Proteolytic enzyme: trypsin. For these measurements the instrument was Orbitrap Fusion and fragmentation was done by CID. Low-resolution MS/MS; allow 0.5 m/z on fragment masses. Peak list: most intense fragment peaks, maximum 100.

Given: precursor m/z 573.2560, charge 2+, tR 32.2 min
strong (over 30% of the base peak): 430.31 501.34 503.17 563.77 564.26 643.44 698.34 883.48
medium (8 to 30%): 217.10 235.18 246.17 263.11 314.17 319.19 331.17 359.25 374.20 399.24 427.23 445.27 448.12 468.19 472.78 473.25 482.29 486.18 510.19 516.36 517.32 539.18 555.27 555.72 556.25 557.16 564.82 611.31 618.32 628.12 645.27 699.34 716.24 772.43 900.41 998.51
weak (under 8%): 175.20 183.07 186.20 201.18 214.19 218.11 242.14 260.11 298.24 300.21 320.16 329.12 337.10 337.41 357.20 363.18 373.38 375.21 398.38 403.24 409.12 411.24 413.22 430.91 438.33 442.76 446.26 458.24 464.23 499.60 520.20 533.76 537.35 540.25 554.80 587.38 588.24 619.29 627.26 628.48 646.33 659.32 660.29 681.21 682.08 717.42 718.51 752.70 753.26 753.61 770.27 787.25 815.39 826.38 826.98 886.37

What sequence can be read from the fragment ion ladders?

The precursor's neutral mass is 1144.497 Da, given m/z 573.2560 and charge 2+.

In the y series, reading runs from the C-terminus and begins at water plus a proton (19.018):
y2 218.11: +199.09 = perhaps A + K/Q (order unknown)
y3 319.19: +101.08 = T
y4 482.29: +163.10 = Y
y5 611.31: +129.02 = E
y6 698.34: +87.03 = S
y7 826.38: +128.04 = K/Q
y8 883.48: +57.10 = G
y9 998.51: +115.03 = D
Last y -> MH+ (whole peptide): 146.99 = F

The b-ion series, read from the N-terminus, with a start of 1.007 (one proton):
b2 263.11: +262.10 = perhaps D + F, or D + M(+15.99), or M + M, or V + Y (order unknown)
b3 320.16: +57.05 = G
b4 448.12: +127.96 = K/Q

These singly charged ions give only part of the sequence: FDG(K/Q)SEYT<gap 199.09>.

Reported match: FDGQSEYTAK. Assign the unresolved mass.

AK accounts for the 199.09 gap (calc. 199.132).
The peptide's calculated mass is 1144.504 Da.

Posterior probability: 99%
Matched peaks: {"218.11": "y2", "319.19": "y3", "482.29": "y4", "611.31": "y5", "698.34": "y6", "826.38": "y7", "883.48": "y8", "998.51": "y9", "263.11": "b2", "320.16": "b3", "448.12": "b4", "201.18": "y2-17", "464.23": "y4-18", "430.31": "b4-18", "235.18": "a2", "900.41": "a8", "564.26": "parent-18^2+", "699.34": "y6 isotope"}